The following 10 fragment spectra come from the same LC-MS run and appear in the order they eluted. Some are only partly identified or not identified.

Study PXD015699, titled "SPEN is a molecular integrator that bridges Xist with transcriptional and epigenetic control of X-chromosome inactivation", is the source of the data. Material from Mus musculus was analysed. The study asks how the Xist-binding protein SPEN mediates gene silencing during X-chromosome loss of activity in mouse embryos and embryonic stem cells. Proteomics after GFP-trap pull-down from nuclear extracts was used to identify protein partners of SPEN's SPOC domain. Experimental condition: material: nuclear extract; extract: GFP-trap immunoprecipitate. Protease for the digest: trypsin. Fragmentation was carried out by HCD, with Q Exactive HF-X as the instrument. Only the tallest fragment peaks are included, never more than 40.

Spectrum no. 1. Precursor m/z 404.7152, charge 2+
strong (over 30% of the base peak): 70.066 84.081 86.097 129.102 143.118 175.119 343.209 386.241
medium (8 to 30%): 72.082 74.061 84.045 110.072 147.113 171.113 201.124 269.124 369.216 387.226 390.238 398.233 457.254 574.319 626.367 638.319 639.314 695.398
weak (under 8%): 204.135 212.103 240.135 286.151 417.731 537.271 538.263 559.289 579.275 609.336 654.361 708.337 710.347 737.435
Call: GITM(ox)ATAK
Conf.: 0.75
Ion assignments: imm T at 74.061, imm K-NH3 at 84.081, imm L/I at 86.097, y1-H2O at 129.102, a2 at 143.118, y1 at 147.113, b2 at 171.113, y2-NH3 at 201.124, y4 at 390.238, y5 at 537.271, y6-CH4SO at 574.319, y6 at 638.319

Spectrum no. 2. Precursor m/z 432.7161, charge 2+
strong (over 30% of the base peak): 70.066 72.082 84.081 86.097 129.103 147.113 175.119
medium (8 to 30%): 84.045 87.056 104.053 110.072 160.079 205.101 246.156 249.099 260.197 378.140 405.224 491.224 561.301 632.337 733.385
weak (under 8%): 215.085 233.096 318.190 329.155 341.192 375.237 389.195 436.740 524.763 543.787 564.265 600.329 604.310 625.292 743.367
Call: MTAGELSR
Conf.: 0.85
Mass error: +0.6 ppm; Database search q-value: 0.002
Ion assignments: imm E-H2O at 84.045, imm L/I at 86.097, imm M at 104.053, y1 at 175.119, a2 at 205.101, b2-H2O at 215.085, b2 at 233.096, y3 at 375.237, y5 at 561.301, y6 at 632.337, y7 at 733.385

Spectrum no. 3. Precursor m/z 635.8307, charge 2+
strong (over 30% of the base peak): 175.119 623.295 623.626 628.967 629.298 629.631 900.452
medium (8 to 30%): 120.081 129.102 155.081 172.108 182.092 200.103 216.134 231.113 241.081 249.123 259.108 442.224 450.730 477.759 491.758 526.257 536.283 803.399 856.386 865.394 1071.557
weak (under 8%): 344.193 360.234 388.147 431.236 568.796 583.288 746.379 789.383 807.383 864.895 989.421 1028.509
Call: no peptide assigned
Seems to contain ions of: EFEEESKQPGVSEQQR (3+), giving y1 at 175.119, y3 at 431.236, y6 at 746.379, y7 at 803.399, y8 at 900.452, y9 at 1028.509

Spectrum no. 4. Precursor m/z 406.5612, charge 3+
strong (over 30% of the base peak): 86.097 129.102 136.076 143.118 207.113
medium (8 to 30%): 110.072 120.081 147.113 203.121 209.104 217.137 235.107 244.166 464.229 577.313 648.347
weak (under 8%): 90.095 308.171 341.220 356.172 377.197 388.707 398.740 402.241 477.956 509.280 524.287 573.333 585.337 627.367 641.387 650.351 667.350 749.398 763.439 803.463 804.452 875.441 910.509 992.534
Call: VAHFKDYIPK
Conf.: 0.75
Ion assignments: imm L/I at 86.097, imm H at 110.072, imm F at 120.081, y1-H2O at 129.102, imm Y at 136.076, a2 at 143.118, y1 at 147.113, AH internal at 209.104, y2 at 244.166, b3 at 308.171, AHF internal at 356.172, y8²⁺ at 524.287, y6 at 763.439, y7 at 910.509

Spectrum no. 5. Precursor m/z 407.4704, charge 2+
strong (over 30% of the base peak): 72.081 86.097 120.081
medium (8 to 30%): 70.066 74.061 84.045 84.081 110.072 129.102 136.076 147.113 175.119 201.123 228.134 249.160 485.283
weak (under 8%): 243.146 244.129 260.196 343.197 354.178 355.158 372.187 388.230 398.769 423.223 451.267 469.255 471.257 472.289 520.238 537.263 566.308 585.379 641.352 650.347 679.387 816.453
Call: unknown

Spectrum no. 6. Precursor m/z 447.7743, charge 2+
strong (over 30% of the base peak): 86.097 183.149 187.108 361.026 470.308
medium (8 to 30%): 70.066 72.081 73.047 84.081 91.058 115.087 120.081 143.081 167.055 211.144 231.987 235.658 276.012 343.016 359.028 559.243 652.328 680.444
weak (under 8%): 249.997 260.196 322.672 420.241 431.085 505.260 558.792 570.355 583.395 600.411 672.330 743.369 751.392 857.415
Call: DVPLPVVR
Conf.: 0.55
Ion assignments: imm P at 70.066, imm V at 72.081, imm L/I at 86.097, a2 at 187.108, y4²⁺ at 235.658, y4 at 470.308, y5 at 583.395, y6 at 680.444
Probably co-isolated: ASREDLANLLLK (3+), giving y2 at 260.196, b5 at 559.243, y5 at 600.411, b6 at 672.330, b7 at 743.369, b8 at 857.415

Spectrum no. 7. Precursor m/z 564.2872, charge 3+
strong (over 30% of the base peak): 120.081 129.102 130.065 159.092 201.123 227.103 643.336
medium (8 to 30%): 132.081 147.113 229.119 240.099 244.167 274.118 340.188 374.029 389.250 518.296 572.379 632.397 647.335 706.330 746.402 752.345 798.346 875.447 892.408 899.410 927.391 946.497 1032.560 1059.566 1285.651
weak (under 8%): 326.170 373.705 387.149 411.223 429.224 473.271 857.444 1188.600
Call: no confident match

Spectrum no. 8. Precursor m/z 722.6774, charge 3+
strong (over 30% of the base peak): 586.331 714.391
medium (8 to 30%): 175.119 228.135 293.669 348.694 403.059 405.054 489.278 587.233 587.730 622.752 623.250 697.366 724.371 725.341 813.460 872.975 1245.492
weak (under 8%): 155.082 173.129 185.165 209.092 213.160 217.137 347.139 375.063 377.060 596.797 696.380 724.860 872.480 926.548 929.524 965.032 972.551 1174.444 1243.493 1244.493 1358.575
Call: no confident match

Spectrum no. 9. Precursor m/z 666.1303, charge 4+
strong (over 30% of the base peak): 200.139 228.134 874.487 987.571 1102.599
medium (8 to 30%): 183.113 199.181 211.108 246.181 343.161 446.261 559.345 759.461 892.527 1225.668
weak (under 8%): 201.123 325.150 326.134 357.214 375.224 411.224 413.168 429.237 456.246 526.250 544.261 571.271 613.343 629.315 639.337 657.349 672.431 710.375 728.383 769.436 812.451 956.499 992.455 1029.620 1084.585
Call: no reliable match
Seems to contain ions of: NLDLDSIIAEVK (2+), giving b2 at 228.134, y2 at 246.181, b3 at 343.161, y3 at 375.224, y4 at 446.261, b4 at 456.246, y5 at 559.345, b5 at 571.271, y6 at 672.431, y7 at 759.461, y8 at 874.487, y9 at 987.571, y10 at 1102.599

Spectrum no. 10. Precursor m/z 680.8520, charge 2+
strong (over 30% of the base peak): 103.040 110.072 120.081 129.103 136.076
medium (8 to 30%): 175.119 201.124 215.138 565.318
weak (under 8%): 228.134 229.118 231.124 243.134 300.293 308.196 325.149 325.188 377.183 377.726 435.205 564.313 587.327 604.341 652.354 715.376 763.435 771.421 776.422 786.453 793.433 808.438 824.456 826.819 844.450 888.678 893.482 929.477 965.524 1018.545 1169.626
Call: not identified